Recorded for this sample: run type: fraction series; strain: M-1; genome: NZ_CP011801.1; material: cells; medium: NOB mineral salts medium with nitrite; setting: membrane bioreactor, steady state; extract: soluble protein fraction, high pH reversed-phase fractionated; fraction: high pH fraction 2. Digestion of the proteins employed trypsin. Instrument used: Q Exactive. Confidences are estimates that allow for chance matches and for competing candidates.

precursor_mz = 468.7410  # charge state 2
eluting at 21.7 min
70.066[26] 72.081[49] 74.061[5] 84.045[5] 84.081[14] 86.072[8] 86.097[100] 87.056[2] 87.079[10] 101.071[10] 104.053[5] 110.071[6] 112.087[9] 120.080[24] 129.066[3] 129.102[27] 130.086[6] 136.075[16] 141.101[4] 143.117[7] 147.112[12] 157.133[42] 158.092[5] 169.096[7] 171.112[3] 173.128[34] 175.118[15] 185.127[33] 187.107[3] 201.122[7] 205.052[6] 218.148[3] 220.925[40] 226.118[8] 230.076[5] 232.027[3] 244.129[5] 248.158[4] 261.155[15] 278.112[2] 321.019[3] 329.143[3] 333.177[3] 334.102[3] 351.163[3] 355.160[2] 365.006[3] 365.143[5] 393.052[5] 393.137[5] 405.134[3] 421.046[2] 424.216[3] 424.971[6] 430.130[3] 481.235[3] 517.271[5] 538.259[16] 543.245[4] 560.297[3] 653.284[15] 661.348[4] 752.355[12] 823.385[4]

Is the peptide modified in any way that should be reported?
Modifications to report: none.

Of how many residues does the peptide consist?
Its length is 9 residues.

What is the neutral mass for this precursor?
That works out to 935.467 Da: (m/z − 1.00728) × 2.

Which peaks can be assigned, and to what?
y1: 147.112
y2: 261.155
y3: 424.216
y4: 481.235
y5: 538.259
y6: 653.284
y7: 752.355
y8: 823.385
b2: 185.127
y1-H2O: 129.102
y1-NH3: 130.086
y2-NH3: 244.129
a2: 157.133
int(AV-CO): 143.117
int(AV): 171.112
int(DGG): 230.076
int(YN): 278.112
int(VDGG): 329.143
int(DGGY): 393.137
imm. V: 72.081
imm. K-NH3: 84.081
imm. L/I: 86.097
imm. N: 87.056
imm. Y: 136.075

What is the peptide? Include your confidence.
LAVDGGYNK (99%)

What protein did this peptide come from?
Protein translocase subunit SecD (secD, A0A0K2GGE0), residues 472 to 480.

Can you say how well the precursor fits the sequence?
theoretical_mz=468.7429; error=-4.1 ppm.

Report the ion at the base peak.
The signal at m/z 86.097 corresponds to imm. L/I, namely the immonium ion of leucine or isoleucine.